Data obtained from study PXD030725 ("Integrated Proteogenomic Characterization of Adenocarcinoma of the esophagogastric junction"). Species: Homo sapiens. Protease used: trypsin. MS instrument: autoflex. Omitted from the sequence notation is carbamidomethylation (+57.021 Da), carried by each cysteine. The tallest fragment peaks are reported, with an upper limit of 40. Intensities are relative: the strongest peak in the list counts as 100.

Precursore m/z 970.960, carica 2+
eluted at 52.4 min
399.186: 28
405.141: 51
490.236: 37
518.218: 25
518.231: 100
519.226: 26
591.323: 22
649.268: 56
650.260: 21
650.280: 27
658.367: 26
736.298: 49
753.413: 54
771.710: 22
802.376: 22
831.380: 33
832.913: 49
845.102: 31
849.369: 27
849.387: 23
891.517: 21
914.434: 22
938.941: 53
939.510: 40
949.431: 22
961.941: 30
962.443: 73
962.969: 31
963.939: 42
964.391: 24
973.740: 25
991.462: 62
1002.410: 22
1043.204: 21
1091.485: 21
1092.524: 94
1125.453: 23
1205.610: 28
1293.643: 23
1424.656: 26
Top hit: M(ox)EQLMSITQEETESLR
How sure: 0.90
Modified residues: oxidation on M1
Theoretical neutral mass: 1939.8867 Da
Intensity explained: 48%
Backbone bonds with an ion: 7 of 15
Protein match: E3 ubiquitin-protein ligase LRSAM1 (LRSAM1, Q6UWE0)
Location: 366-381
Protein's organism: Homo sapiens
Residues whose order the peaks leave open: M1-E2, Q9-R16
Peak assignments:
405.141,b3
490.236,a4
518.231,b4
649.268,b5
736.298,b6
831.380,b7-H2O
832.913,y14^2
849.387,b7
961.941,precursor-H2O^2
962.443,precursor-NH3^2
991.462,y8
1092.524,y9
1205.610,y10